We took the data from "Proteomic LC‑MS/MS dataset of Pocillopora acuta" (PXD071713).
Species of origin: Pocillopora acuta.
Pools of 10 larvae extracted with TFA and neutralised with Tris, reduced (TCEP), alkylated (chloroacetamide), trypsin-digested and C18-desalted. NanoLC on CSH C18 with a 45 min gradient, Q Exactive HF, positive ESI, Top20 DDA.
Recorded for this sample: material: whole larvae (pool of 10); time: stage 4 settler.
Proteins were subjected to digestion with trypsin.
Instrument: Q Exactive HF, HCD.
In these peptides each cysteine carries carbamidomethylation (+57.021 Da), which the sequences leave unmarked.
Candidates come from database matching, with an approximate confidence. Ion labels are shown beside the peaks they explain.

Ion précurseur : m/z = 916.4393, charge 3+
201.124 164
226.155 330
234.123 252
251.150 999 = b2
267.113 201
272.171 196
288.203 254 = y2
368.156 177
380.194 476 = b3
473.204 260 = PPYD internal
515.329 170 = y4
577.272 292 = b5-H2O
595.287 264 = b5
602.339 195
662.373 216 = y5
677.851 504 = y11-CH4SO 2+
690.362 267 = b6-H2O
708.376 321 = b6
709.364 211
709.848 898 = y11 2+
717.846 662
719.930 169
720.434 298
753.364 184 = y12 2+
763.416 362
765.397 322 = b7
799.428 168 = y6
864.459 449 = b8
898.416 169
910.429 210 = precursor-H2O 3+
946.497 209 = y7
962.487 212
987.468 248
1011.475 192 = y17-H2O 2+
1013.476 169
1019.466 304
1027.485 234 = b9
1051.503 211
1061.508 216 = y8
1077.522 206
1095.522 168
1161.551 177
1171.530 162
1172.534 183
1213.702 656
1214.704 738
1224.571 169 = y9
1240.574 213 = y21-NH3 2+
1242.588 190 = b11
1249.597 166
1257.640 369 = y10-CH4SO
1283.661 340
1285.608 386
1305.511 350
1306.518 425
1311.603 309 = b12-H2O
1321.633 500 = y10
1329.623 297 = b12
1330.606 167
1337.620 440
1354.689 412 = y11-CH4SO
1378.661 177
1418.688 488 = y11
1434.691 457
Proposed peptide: LHENTIGVM(diox)TNSPPYDFHM(ox)LNLR 90%
Modifications: dioxidation on M9 and oxidation on M19
Mass error: +4.3 ppm
Order not fixed by the main ion series: L1-H2, N4-T5, T10-N11, L20-N21, L22-R23